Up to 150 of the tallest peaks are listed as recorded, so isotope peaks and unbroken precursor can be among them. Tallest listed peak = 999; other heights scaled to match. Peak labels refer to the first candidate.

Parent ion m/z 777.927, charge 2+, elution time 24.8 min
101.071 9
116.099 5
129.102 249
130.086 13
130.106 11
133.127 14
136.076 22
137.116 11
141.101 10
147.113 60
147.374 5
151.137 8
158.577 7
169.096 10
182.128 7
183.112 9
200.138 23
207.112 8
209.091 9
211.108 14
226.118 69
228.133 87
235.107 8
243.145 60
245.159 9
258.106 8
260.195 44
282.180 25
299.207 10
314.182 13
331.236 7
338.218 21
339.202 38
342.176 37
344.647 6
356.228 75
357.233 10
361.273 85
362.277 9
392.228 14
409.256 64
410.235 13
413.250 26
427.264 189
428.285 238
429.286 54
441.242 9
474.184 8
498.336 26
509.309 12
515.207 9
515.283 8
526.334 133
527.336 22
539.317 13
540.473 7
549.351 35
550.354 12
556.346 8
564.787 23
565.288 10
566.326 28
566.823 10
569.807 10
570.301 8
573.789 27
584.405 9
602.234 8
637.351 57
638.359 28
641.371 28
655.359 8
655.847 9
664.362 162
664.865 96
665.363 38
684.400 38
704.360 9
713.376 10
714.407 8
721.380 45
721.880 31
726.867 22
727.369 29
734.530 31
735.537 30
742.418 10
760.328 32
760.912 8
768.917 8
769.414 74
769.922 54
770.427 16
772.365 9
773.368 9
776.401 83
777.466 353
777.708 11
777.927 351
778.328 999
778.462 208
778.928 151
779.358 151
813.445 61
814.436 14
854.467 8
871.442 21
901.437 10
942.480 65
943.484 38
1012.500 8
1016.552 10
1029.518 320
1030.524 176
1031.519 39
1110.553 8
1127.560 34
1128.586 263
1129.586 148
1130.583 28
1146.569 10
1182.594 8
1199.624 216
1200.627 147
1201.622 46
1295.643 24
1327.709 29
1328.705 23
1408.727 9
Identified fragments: 101.07 Imm-Q, 129.10 y_1-18, 130.09 y_1-17, 130.11 y_1-18 M+1, 141.10 internal PA-28, 147.11 y_1, 169.10 internal PA, 200.14 a_2, 211.11 b_2-17, 226.12 internal QP, 228.13 b_2, 243.15 internal NK, 258.11 internal EQ, 260.20 y_2, 282.18 internal PAL, 299.21 internal KAV, 314.18 internal NKA, 331.24 y_3, 338.22 b_3-18, 339.20 b_3-17, 356.23 b_3, 357.23 b_3 M+1, 409.26 b_4-18, 410.24 b_4-17, 413.25 internal NKAV, 427.26 b_4, 428.29 y_4, 429.29 y_4 M+1, 474.18 internal SEEQ, 498.34 a_5, 509.31 b_5-17, 515.21 internal EEQQ, 526.33 b_5, 527.34 b_5 M+1, 539.32 y_5-17, 556.35 y_5, 564.79 y_10^2, 565.29 y_10^2 M+1, 655.36 y_12-18^2, 655.85 y_12-17^2, 664.36 y_12^2, 664.87 y_12^2 M+1, 665.36 y_12^2 M+2, 684.40 y_6, 714.41 a_7, 721.38 y_13^2, 721.88 y_13^2 M+1, 742.42 b_7, 768.92 precursor-18^2, 769.41 precursor-17^2, 769.92 precursor-17^2 M+1, 770.43 precursor-17^2 M+2, 777.93 precursor^2, 813.45 y_7, 871.44 b_8, 942.48 y_8, 943.48 y_8 M+1, 1012.50 y_9-17, 1029.52 y_9, 1030.52 y_9 M+1, 1031.52 y_9 M+2, 1110.55 b_10-17, 1127.56 b_10, 1128.59 y_10, 1129.59 y_10 M+1, 1130.58 y_10 M+2, 1182.59 y_11-17, 1199.62 y_11, 1200.63 y_11 M+1, 1201.62 y_11 M+2, 1295.64 b_12, 1327.71 y_12, 1328.71 y_12 M+1, 1408.73 b_13
Sequence: INKAVSEEQQPALK (prob. 0.99)
Modifications: none | Chemical formula: C67H115N19O23 | Explained intensity: 61% | Bond coverage: 13 of 13 | Protein's organism: Homo sapiens | Precursor neutral mass: 1553.839 Da

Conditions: In terms of species, the sample is from Homo sapiens. Conditions of this sample: extract: whole proteome; method: triplex SILAC (light/medium/heavy), basic reversed-phase fractionation, Q Exactive; silac mix: light lenalidomide 1 uM, medium lenalidomide 10 uM, heavy DMSO; fraction: 14. Enzyme used for proteolysis: trypsin. Fragmentation type: HCD.